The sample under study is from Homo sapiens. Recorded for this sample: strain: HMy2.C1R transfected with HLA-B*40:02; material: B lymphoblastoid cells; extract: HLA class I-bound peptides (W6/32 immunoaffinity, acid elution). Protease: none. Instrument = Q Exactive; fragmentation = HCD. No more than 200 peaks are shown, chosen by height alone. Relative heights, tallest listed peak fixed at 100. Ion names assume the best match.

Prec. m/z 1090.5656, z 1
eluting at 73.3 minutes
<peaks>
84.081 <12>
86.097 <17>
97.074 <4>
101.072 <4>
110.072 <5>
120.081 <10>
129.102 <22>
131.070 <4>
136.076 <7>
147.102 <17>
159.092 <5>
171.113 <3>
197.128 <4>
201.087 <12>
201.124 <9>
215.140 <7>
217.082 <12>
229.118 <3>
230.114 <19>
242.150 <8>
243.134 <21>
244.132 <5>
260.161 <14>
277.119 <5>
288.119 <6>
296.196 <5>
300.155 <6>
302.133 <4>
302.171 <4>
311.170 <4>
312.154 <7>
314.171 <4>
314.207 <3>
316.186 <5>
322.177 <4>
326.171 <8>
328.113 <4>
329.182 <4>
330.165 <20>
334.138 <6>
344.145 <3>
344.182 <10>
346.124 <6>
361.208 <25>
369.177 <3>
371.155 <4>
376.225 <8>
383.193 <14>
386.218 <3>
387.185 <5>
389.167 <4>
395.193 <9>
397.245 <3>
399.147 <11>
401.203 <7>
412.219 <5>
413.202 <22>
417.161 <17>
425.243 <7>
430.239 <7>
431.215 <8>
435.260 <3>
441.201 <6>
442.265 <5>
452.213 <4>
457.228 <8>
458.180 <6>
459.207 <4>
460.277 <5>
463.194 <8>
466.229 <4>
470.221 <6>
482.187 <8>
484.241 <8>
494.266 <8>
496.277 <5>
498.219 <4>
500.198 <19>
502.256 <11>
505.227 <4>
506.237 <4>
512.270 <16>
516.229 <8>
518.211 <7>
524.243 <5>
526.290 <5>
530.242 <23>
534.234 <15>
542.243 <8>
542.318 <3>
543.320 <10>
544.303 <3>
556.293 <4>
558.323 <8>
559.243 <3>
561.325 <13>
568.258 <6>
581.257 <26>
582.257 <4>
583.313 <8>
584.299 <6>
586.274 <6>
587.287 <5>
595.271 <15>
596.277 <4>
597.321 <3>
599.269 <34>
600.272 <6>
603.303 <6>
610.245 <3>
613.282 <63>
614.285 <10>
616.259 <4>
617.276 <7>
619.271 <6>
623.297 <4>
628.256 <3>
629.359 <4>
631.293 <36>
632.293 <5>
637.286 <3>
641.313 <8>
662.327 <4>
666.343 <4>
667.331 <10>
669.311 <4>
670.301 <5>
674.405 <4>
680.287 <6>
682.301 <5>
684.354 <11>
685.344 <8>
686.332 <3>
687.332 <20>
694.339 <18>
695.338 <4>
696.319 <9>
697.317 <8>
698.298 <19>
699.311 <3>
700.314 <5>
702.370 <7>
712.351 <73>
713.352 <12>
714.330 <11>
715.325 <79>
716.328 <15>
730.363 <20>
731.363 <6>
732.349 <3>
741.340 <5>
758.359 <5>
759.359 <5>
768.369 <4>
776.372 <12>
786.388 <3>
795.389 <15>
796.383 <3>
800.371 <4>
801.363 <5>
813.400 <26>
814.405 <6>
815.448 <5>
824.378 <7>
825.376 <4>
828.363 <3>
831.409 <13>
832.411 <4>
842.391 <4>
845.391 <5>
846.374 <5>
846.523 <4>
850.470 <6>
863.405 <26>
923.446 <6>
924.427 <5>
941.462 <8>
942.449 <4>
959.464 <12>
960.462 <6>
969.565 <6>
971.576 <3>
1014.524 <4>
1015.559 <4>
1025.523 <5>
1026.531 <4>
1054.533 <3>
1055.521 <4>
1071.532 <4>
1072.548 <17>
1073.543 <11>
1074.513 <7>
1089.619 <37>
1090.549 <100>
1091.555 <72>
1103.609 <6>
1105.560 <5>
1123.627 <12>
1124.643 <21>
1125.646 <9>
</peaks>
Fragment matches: y2 +QL (260.161) | y3 +T (361.208) | y4 +V (460.277) | y5 +T (561.325) | y6 +L (674.405) | b2 +AE (201.087) | b3 +S (288.119) | b4 +E (417.161) | b5 +L (530.242) | b6 +T (631.293) | b7 +V (730.363) | b8 +T (831.409) | b9 +Q (959.464) | y2-H2O (242.150) | y4-H2O (442.265) | y5-H2O (543.320) | y5-NH3 (544.303) | b6-H2O (613.282) | b7-H2O (712.351) | b8-H2O (813.400) | b9-H2O (941.462) | b9-NH3 (942.449) | a4 (389.167) | a7 (702.370) | p-H2O (1072.548) | int(LTV-H2O) (296.196) | int(TVT) (302.171) | int(VTQ-H2O) (311.170) | int(SEL-H2O) (312.154) | int(LTV) (314.207) | int(ELT-H2O) (326.171) | int(ESE-H2O) (328.113) | int(VTQ) (329.182) | int(SEL) (330.165) | int(ELT) (344.182) | int(ESE) (346.124) | int(SELT) (431.215) | int(ESEL) (459.207) | imm(L/I) (86.097) | imm(Q) (101.072) | b6-H2O isotope (614.285) | b6 isotope (632.293) | b7-H2O isotope (713.352) | b7 isotope (731.363) | b8-H2O isotope (814.405) | b8 isotope (832.411) | b9 isotope (960.462) | p-H2O isotope (1073.543)
Best hit: AESELTVTQL
Match confidence: 0.99
Elemental formula: C46H79N11O19
Error: +2.7 ppm
Taxon: Homo sapiens
Residues the ladder does not order: A1-E2